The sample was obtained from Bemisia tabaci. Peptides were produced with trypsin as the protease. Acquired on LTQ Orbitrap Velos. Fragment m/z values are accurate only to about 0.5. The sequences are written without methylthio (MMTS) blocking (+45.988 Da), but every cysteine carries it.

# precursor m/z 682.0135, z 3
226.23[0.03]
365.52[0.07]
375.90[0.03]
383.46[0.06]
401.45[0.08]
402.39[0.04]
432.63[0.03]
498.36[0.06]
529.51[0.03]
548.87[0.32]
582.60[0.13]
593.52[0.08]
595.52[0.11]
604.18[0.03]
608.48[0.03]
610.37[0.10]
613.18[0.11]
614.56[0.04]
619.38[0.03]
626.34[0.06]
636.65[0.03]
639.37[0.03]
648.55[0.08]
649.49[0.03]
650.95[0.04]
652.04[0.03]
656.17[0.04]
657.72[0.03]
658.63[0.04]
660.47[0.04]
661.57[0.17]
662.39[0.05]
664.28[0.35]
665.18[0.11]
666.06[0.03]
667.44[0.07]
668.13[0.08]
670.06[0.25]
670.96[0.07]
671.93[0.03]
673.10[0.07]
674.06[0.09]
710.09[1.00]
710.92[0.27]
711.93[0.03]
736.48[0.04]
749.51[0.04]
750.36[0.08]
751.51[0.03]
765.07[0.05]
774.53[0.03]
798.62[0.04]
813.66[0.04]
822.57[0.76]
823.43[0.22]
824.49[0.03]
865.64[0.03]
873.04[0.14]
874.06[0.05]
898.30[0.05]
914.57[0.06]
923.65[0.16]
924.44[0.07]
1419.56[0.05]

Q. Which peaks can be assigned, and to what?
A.
401.45 b4
548.87 y14^3
582.60 y15^3 or b11-18^2
610.37 y16-18^3 or y16-17^3
613.18 y5 or y10^2
626.34 b6
661.57 y11^2
710.09 y12^2
750.36 y6
751.51 y6+i
822.57 y14^2
873.04 y15^2
923.65 y16^2

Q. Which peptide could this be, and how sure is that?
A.
  TPTTPQPPPTYLHDSHVR (firm, 99%)

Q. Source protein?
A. Uncharacterized protein (BEMITA_LOCUS6367, A0A9P0F3G3), residues 360 to 377.

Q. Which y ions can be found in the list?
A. y6, y11, y12, y14, y15 and y16.